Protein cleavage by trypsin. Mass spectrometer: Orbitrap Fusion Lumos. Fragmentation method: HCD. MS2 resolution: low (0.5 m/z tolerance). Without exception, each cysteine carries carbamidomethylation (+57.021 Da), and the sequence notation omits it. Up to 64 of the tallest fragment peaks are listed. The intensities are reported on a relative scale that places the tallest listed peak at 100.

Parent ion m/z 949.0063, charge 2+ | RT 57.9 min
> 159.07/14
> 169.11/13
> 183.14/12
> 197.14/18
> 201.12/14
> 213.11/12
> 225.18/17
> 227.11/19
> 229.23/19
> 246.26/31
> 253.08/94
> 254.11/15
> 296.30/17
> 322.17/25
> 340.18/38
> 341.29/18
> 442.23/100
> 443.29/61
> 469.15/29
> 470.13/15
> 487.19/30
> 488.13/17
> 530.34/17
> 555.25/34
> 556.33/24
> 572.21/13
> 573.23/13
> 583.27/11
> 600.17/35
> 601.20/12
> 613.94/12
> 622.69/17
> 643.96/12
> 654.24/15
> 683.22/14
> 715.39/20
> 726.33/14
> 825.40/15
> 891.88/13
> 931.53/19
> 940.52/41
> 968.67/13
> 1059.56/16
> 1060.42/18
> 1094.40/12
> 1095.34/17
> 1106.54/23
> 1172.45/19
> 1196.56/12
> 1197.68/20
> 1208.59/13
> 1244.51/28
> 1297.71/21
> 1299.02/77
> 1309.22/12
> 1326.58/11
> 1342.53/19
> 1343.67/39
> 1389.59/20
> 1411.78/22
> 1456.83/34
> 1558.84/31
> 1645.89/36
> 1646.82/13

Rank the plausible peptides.
DHSFLTNDELAVLPVVK [99%]

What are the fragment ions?
442.23 y4 | 253.08 b2 | 340.18 b3 | 600.17 b5 | 555.25 y5 | 246.26 y2 | 487.19 b4 | 469.15 b4-18 | 322.17 b3-18 | 1297.71 y12 | 1172.45 b10 | 229.23 y2-17 | 1342.53 b12 | 530.34 b9(2+) | 225.18 a2 | 1059.56 b9 | 654.24 y6 | 683.22 b6-18 | 572.21 a5 | 601.20 b5 isotope | 1196.56 y11

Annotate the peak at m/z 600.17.
Peak m/z 600.17 -> b5: the first 5 residues (DHSFL), charge 1+.

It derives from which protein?
Tyrosine-protein phosphatase non-receptor type 13 (PTPN13, Q12923, Homo sapiens), residues 2169 to 2185.

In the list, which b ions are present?
b2, b3, b4, b5, b9, b10 and b12.

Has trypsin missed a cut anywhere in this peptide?
None were missed.